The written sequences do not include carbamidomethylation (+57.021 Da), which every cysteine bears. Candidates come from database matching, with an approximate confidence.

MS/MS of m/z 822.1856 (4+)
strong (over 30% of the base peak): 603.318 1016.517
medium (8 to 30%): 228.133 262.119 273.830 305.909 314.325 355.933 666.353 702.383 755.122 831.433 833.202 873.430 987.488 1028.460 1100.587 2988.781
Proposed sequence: GLGNLFSLVHESQKPISYLSVGQEVPMDLK (prob. 60%)
Fragment annotation: {"603.318": "y5", "702.383": "y6", "831.433": "y7", "1016.517": "y9", "228.133": "b3"}

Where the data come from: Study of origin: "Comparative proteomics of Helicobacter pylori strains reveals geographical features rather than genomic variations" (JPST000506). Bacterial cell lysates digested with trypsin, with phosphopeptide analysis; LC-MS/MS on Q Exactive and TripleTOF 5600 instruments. Conditions of this sample: organism: Helicobacter pylori. The protease used was trypsin.